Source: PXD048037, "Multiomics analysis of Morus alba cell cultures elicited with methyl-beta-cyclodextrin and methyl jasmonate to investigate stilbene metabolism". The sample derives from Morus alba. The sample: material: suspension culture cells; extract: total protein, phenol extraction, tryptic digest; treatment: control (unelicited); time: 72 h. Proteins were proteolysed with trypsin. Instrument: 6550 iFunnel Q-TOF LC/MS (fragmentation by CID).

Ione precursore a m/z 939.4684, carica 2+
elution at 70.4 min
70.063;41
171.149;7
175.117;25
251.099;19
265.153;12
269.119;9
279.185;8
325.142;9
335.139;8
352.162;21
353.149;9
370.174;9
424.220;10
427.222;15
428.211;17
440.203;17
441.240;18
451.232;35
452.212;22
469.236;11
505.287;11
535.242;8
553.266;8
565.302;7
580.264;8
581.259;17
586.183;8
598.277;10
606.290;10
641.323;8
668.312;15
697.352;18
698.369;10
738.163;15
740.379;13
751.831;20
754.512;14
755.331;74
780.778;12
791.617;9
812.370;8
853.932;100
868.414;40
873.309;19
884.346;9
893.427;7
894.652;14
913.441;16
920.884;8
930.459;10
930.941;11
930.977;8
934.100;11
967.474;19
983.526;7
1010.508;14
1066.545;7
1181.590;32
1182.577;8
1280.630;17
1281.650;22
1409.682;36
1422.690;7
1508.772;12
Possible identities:
1. GNPTVEVDVVLSDGSFSR (0.99)
Modified residues: none | Elemental formula: C80H128N22O30 | Explained intensity: 62% | Backbone bonds with an ion: 13 of 17 | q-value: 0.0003 | Neutral mass: 1876.922 Da | Order not fixed by the main ion series: G1-N2, G14-S17
Annotated peaks:
70.063 → immonium P
175.117 → y1
269.119 → b3
352.162 → b4-H2O
353.149 → b4-NH3
370.174 → b4
441.240 → a5
451.232 → b5-H2O
452.212 → b5-NH3
469.236 → b5
553.266 → y5
580.264 → b6-H2O
581.259 → b6-NH3
598.277 → b6
668.312 → y6
697.352 → b7
755.331 → y7
812.370 → b8
853.932 → y16(2+)
868.414 → y8
893.427 → b9-H2O
930.459 → parent-H2O(2+)
930.941 → parent-NH3(2+)
967.474 → y9
1010.508 → b10
1066.545 → y10
1181.590 → y11
1280.630 → y12
1409.682 → y13
1508.772 → y14